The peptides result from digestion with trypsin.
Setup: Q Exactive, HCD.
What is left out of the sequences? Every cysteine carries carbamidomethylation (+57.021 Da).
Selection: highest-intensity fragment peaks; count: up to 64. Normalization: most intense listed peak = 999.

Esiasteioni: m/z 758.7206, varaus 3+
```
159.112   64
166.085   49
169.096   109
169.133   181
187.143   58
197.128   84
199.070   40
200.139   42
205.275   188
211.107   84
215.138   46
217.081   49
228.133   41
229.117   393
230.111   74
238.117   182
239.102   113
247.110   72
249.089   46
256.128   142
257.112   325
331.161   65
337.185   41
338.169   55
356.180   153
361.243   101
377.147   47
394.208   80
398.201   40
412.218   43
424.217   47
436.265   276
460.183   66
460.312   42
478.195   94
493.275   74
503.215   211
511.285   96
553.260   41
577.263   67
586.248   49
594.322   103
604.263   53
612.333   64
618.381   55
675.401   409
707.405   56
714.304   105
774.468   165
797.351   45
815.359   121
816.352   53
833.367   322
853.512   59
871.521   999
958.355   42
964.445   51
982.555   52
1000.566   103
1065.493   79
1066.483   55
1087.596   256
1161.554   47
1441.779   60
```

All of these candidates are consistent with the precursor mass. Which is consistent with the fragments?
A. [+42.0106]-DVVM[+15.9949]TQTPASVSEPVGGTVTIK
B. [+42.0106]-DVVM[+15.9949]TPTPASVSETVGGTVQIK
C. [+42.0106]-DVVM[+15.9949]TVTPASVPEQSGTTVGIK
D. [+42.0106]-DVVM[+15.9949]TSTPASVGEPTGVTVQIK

[+42.0106]-DVVM[+15.9949]TQTPASVSEPVGGTVTIK, listed as A. Number of matched b and y ions: 15 for A, 4 for B, 7 for C and 4 for D.

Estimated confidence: 0.99
Fragment annotation: PA internal (169.096); PV-CO internal (169.133); TI-CO internal (187.143); PV internal (197.128); SE-H2O internal (199.070); TI internal (215.138); SE internal (217.081); a2 (229.117); TQ internal (230.111); PAS-H2O internal (238.117); b2-H2O (239.102); VM[+15.9949] internal (247.110); M[+15.9949]T internal (249.089); PAS internal (256.128); b2 (257.112); TQT internal (331.161); b3-H2O (338.169); b3 (356.180); y3 (361.243); M[+15.9949]TQ internal (377.147); QTPA internal (398.201); PVGGT internal (412.218); y9(2+) (436.265); y4 (460.312); M[+15.9949]TQT internal (478.195); b4 (503.215); PVGGTV internal (511.285); b5-H2O (586.248); b5 (604.263); y6 (618.381); y7 (675.401); b6-H2O (714.304); y8 (774.468); b7-H2O (815.359); b7 (833.367); y9-H2O (853.512); y9 (871.521); y10-H2O (982.555); y10 (1000.566); y11 (1087.596); y15 (1441.779)